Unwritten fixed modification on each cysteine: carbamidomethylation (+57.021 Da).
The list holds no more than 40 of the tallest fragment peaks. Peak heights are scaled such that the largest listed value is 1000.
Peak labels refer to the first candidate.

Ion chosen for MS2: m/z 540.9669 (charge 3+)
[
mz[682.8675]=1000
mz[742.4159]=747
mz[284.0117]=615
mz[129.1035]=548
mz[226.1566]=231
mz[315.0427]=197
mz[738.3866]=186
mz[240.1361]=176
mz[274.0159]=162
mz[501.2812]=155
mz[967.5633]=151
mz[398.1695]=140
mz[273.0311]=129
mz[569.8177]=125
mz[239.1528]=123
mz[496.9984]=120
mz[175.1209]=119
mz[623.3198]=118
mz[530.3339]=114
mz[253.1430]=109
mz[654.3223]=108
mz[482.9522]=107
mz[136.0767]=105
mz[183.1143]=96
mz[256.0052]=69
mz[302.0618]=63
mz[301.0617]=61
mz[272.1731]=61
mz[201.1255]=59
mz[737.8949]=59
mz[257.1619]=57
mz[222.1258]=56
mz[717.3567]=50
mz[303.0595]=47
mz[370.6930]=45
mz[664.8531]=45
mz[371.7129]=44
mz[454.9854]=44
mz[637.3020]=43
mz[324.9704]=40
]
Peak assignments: 175.12 is y1; 226.16 is int PK; 239.15 is b2-18; 240.14 is b2-17; 257.16 is b2; 371.71 is y6(2+); 398.17 is int PEGN; 530.33 is y4; 569.82 is y10(2+); 623.32 is int PEGNPK; 637.30 is b6-17; 654.32 is b6; 682.87 is y12(2+); 737.89 is y13-18(2+); 738.39 is y13-17(2+); 742.42 is y6; 967.56 is y8
Best candidate: KQPEGNPKPDIIER
Confidence in the match: 90%
Modifications: none
Chemical formula: C70H117N21O23
Monoisotopic mass: 1619.8631 Da
Explained intensity: 54%
Protein match: Protocadherin Fat 4 (FAT4, Q6V0I7)
Position in protein: 4573-4586
Observed mass: 1619.879 Da
Order not fixed by the main ion series: K1-Q2, P3-E4, G5-N6, P7-K8, P9-D10, I11-E13

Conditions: The specimen is from Homo sapiens. enzyme=trypsin. Ions fragmented via HCD.